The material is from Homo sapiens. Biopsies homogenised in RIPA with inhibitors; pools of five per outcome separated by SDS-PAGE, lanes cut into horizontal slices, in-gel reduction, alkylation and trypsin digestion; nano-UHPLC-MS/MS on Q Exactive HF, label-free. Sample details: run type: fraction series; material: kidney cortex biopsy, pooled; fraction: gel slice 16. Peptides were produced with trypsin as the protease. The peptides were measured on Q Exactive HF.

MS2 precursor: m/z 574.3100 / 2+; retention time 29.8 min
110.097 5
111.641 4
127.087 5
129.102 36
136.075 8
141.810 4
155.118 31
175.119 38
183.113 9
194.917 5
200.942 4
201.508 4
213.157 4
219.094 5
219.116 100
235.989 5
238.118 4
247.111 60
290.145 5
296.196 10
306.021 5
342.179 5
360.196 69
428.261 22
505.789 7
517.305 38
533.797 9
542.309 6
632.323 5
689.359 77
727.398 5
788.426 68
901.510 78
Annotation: 175.12 is y1; 183.11 is b2-CH4SO; 213.16 is int VL; 219.12 is a2; 247.11 is b2; 290.15 is y2; 296.20 is b3-CH4SO; 360.20 is b3; 517.31 is y4; 542.31 is p-CH4SO 2+; 689.36 is y6; 788.43 is y7; 901.51 is y8
Shortlist:
1. M(+15.99)VLVGDVKDR	99%
Molecular formula: C48H86N14O16S | Error: -1.1 ppm | Cleavages seen: 6 of 9 | Precursor neutral mass: 1146.605 Da | Residues the ladder does not order: M1-V2, G5-D6, V7-K8